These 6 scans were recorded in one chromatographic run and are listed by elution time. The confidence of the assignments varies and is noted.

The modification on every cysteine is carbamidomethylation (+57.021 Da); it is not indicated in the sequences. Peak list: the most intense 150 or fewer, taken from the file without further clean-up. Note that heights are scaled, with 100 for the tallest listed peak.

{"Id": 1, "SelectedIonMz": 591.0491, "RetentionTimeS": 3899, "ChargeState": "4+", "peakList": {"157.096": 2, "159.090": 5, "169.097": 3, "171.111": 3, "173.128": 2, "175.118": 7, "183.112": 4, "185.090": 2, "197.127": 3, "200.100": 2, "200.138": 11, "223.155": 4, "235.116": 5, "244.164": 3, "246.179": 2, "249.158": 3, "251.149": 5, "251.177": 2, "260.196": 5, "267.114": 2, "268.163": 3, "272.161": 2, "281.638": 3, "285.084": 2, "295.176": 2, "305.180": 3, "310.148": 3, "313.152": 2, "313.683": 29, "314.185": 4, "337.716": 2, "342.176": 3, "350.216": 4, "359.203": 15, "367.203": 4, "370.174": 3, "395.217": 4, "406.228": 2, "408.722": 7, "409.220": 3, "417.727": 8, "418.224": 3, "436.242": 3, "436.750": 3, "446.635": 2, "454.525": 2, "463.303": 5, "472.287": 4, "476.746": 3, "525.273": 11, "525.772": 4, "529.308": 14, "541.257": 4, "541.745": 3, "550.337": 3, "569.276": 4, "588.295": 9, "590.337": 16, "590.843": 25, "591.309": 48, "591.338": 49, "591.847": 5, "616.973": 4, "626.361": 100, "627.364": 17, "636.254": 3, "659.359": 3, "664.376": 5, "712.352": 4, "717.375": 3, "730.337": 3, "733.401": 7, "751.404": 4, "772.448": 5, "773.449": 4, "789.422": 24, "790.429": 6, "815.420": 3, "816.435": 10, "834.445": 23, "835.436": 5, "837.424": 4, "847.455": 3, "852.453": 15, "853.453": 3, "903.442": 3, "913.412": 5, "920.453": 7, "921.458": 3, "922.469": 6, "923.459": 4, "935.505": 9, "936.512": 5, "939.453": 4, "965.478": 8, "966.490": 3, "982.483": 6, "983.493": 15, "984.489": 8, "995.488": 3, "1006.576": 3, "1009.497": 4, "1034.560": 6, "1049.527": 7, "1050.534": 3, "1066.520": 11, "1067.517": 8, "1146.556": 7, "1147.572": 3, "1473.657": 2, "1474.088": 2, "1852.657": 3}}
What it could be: unidentified
Precursor neutral mass: 2360.167 Da
Several fragments fit a peptide of similar m/z: HIVLSGGSTMYPGLPSR (3+, m/z 591.31): 175.12 (y1) | 251.15 (b2) | 350.22 (b3) | 359.20 (y3) | 463.30 (b4) | 472.29 (y4) | 529.31 (y5) | 550.34 (b5) | 626.36 (y6) | 664.38 (b7) | 789.42 (y7) | 852.45 (b9) | 983.49 (b10) | 1146.56 (b11)

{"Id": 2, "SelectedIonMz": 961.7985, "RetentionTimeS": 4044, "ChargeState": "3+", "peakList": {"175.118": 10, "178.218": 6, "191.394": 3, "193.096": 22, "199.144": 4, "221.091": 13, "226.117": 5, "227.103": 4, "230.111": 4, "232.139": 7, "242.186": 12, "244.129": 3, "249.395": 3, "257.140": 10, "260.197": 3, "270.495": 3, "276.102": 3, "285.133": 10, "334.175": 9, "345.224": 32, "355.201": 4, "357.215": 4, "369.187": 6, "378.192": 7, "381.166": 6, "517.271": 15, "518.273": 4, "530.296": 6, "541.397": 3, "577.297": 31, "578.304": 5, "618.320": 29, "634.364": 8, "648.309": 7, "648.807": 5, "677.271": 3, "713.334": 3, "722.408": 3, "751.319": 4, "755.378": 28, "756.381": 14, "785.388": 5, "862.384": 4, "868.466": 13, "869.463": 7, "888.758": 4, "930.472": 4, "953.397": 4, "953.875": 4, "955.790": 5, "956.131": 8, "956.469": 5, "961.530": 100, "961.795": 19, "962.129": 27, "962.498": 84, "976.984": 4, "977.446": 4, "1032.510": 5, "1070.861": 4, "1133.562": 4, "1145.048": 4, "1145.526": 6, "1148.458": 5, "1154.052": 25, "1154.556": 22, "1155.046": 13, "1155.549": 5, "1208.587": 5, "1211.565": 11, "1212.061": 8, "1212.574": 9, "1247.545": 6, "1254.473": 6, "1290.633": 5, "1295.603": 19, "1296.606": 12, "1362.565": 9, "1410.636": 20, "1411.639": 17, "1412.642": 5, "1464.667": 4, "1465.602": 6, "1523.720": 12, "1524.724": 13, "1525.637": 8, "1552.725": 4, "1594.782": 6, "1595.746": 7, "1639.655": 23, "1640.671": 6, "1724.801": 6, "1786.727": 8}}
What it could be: no reliable match
Precursor neutral mass: 2882.374 Da
Several fragments fit a peptide of similar m/z: HFNYDVCQSCFFSGR (2+, m/z 962.40): 175.12 (y1) | 232.14 (y2) | 285.13 (b2) | 677.27 (b5) | 1148.46 (y9) | 1362.57 (y11) | 1639.66 (y13) | 1786.73 (y14)

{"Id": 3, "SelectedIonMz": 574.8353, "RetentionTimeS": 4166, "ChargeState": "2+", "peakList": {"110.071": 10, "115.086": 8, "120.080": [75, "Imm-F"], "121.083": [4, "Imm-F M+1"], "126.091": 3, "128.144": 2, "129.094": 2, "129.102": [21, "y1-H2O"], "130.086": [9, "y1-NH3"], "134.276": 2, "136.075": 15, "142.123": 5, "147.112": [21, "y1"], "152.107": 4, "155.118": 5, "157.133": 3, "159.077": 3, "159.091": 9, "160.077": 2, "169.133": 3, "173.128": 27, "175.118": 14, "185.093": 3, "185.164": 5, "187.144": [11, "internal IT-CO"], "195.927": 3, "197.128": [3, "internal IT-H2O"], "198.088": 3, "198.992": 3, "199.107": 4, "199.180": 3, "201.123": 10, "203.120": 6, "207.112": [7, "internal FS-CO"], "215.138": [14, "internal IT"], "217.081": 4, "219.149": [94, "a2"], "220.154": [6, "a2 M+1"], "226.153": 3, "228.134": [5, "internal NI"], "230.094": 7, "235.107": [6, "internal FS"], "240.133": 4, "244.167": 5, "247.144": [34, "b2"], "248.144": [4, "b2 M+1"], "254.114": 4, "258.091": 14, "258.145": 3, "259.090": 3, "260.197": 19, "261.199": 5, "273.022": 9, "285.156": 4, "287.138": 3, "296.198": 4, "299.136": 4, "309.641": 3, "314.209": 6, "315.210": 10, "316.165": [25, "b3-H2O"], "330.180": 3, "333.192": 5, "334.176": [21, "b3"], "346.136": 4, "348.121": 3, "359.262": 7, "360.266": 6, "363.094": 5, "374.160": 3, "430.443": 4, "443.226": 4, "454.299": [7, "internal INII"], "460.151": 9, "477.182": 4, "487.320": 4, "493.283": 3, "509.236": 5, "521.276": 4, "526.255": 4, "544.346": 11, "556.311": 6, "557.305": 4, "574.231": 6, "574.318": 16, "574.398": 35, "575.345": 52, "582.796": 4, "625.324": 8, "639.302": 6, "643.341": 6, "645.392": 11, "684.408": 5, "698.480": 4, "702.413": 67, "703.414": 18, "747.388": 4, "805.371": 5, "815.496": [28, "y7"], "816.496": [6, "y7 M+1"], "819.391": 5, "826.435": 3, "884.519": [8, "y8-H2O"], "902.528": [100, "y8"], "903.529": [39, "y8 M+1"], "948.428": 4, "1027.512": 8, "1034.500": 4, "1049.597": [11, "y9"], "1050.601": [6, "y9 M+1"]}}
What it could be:
#1 VFSNINIITK (confidence 30%)
#2 VFSINNIITK (confidence 15%)
The peaks leave doubt about the order of one residue pair.
Precursor neutral mass: 1147.656 Da

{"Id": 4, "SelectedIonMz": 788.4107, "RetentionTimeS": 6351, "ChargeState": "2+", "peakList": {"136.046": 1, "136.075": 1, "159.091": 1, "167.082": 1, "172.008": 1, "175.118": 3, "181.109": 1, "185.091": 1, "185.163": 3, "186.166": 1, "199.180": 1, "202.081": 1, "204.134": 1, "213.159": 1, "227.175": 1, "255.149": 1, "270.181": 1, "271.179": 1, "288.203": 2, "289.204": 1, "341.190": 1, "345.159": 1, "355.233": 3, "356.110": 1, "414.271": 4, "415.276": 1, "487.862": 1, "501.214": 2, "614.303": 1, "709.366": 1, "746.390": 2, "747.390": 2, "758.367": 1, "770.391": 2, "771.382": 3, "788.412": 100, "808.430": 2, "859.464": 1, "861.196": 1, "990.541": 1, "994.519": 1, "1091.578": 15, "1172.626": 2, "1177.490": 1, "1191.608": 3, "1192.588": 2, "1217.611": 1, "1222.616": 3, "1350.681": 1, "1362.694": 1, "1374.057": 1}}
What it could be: unassigned
Precursor neutral mass: 1574.807 Da
Several fragments fit a peptide of similar m/z: LLQMPSVVNYSGLR (2+, m/z 788.93): 175.12 (y1) | 227.18 (b2) | 288.20 (y2) | 355.23 (b3) | 709.37 (y6) | 808.43 (y7) | 1091.58 (y10) | 1350.68 (y12)

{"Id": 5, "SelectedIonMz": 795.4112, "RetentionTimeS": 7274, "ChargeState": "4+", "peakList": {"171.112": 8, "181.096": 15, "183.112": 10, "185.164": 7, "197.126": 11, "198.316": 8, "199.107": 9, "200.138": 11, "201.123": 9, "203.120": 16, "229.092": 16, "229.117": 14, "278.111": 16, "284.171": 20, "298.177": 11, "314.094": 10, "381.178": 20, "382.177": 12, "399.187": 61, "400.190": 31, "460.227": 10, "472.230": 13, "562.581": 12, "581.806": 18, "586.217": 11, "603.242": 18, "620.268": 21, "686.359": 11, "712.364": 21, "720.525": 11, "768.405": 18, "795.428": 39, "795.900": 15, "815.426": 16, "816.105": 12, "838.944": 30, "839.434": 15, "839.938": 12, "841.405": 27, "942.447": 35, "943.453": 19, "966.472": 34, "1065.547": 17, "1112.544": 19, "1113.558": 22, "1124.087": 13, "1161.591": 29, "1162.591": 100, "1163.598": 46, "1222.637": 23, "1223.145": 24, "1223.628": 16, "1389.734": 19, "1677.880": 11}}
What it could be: unknown
Precursor neutral mass: 3177.616 Da

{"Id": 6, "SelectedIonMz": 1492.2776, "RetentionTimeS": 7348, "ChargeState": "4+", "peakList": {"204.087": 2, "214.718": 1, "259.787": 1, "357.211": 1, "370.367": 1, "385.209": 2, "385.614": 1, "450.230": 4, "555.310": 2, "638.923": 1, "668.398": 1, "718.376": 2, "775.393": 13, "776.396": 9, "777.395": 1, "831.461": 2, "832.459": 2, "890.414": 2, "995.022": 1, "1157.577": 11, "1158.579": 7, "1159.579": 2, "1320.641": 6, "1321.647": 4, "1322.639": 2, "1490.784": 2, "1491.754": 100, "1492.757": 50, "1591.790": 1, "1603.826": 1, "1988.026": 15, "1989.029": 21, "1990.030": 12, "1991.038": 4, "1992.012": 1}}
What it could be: unassigned
Precursor neutral mass: 5965.081 Da

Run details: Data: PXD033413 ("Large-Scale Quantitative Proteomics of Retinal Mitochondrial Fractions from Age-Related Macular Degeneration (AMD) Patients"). The specimen is from Homo sapiens. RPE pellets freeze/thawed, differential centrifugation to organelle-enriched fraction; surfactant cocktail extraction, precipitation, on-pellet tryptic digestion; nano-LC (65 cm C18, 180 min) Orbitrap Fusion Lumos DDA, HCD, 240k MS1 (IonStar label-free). Sample conditions: material: retinal pigment epithelium, organelle-enriched fraction; clinical group: no AMD (Minnesota Grading System stage 1). The proteins underwent trypsin digestion. Tandem mass spectra were obtained on Orbitrap Fusion Lumos.